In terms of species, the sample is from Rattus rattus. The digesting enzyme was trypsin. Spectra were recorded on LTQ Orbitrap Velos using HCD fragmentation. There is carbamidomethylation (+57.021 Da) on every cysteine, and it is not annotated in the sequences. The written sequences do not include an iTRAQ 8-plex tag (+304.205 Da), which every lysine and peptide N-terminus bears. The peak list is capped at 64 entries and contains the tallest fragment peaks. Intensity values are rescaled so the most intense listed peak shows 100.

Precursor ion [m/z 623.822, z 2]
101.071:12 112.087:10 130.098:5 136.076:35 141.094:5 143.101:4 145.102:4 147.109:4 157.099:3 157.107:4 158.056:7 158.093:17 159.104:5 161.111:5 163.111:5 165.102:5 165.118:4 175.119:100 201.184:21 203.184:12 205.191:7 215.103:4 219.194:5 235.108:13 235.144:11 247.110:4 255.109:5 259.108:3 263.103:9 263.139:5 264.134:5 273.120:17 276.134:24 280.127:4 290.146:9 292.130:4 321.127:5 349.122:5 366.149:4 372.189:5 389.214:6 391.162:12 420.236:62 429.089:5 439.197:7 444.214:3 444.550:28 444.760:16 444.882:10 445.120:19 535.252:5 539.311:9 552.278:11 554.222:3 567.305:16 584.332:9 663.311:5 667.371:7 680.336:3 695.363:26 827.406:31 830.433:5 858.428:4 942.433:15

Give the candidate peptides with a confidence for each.
DFQYVDR, near certain, 99%

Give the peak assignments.
175.119 -> y1 | 420.236 -> b1 | 136.076 -> imm Y | 827.406 -> y6 | 695.363 -> b3 | 276.134 -> internal FQ | 273.120 -> y2-NH3 | 158.093 -> y1-NH3 | 567.305 -> b2 | 101.071 -> imm Q | 235.144 -> internal YV-CO | 552.278 -> y4 | 112.087 -> imm R-NH3 | 290.146 -> y2 | 539.311 -> a2 | 439.197 -> internal FQY | 667.371 -> a3 | 389.214 -> y3 | 372.189 -> y3-NH3 | 663.311 -> y5-NH3 | 264.134 -> internal QY-CO | 535.252 -> y4-NH3 | 830.433 -> a4 | 263.139 -> internal YV | 292.130 -> internal QY | 215.103 -> internal VD | 858.428 -> b4 | 157.107 -> y1-H2O | 680.336 -> y5

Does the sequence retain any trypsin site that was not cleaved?
None.

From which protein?
Epsin-1 (Epn1, O88339, Rattus norvegicus), residues 108 to 114.

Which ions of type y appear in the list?
y1, y2, y3, y4, y5 and y6.